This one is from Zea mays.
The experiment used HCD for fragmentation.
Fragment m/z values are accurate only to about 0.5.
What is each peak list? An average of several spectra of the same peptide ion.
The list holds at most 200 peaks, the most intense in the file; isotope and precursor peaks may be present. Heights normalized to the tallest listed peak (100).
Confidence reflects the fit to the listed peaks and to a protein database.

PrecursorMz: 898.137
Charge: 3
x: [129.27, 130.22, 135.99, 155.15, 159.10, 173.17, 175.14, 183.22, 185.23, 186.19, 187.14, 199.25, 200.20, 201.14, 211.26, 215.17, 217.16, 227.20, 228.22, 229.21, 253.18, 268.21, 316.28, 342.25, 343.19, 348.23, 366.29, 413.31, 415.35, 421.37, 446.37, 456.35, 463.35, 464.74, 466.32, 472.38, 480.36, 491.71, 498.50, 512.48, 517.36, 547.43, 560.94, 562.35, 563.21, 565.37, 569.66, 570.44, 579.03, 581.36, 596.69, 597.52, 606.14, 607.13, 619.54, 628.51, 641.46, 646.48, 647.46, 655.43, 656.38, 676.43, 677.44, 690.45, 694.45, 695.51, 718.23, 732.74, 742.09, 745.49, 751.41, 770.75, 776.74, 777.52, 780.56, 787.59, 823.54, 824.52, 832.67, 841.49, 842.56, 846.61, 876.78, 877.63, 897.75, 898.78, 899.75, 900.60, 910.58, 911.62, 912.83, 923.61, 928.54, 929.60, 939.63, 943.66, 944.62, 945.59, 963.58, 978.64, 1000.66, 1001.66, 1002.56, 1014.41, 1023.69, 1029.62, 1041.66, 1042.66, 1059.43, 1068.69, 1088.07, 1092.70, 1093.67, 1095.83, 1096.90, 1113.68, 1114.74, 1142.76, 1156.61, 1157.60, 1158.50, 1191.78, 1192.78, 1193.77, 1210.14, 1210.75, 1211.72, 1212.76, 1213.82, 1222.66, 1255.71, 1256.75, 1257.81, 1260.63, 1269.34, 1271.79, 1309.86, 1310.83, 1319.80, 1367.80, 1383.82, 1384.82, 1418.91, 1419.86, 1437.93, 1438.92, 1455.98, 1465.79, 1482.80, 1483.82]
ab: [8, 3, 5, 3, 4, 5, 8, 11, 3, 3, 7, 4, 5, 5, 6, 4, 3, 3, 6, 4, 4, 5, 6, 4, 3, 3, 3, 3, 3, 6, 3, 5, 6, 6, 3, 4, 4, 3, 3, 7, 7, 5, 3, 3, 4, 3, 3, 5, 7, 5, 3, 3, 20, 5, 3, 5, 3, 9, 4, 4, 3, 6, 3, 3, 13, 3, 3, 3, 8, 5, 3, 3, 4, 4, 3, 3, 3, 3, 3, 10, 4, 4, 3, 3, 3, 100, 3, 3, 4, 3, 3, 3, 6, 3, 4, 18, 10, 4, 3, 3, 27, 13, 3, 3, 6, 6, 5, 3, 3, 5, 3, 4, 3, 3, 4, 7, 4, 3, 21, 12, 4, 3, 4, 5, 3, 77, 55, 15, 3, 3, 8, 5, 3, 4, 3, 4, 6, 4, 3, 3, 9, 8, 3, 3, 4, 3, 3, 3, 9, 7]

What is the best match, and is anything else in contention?
* HDLNTLM[Oxidation]SLDVQVPLGPTVEASALR (very strong)

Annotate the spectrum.
175.14 y1, 446.37 y4, 517.36 y5, 646.48 y6, 745.49 y7, 846.61 y8, 943.66 y9, 1000.66 y10, 1113.68 y11, 1210.75 y12, 606.14 y12 2+, 1309.86 y13, 655.43 y13 2+, 1437.93 y14, 253.18 b2, 366.29 b3, 480.36 b4, 581.36 b5, 694.45 b6, 841.49 b7, 421.37 b7 2+, 928.54 b8, 1041.66 b9, 1156.61 b10, 579.03 b10 2+, 1255.71 b11, 1383.82 b12, 1482.80 b13, 742.09 b13 2+, 676.43 b6-H2O, 512.48 b9-H2O 2+, 647.46 y6 isotope, 695.51 b6 isotope, 842.56 b7 isotope, 929.60 b8 isotope, 944.62 y9 isotope, 1001.66 y10 isotope, 1042.66 b9 isotope, 1114.74 y11 isotope, 1157.60 b10 isotope, 1211.72 y12 isotope, 1256.75 b11 isotope, 1310.83 y13 isotope, 1384.82 b12 isotope, 1438.92 y14 isotope, 1483.82 b13 isotope

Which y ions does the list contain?
y1, y4, y5, y6, y7, y8, y9, y10, y11, y12, y13 and y14.